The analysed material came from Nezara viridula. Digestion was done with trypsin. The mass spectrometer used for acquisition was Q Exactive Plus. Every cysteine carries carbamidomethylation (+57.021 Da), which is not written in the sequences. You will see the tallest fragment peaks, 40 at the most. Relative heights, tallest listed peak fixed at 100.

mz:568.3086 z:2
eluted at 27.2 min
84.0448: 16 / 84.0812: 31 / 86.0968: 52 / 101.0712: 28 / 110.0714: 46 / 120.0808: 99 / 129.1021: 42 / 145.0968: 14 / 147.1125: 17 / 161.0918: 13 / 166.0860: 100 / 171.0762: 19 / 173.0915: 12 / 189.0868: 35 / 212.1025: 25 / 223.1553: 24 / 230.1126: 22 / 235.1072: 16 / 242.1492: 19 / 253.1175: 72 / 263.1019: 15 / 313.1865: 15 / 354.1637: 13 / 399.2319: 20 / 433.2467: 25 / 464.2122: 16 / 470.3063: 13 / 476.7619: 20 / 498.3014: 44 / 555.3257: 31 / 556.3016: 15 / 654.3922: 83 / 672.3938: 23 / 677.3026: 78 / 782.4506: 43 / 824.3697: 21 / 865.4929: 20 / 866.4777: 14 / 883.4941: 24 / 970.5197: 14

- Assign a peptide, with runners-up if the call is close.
  KGNVVGVQTSF
Conf.: very strong

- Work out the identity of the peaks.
  y1 166.0860; imm(F) 120.0808; b7 654.3922; y2 253.1175; b5 498.3014; b8 782.4506; int(TS) 189.0868; b6 555.3257; imm(K-NH3) 84.0812; imm(Q) 101.0712; b9-H2O^2 433.2467; int(QT-H2O) 212.1025; b9 883.4941; int(QT) 230.1126; b4 399.2319; b9-H2O 865.4929; b10-H2O^2 476.7619; int(TS-H2O) 171.0762; imm(Q-NH3) 84.0448; y2-H2O 235.1072; y4-H2O 464.2122; int(NVV) 313.1865; b10 970.5197; b9-NH3 866.4777; int(TS-CO) 161.0918; a5 470.3063; y3 354.1637

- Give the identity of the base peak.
  The peak at m/z 166.0860 is the ion y1, which here means the last residue (F), charge 1+.

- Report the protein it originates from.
  Uncharacterized protein (NEZAVI_LOCUS6972, A0A9P0H7W1), residues 88 to 98.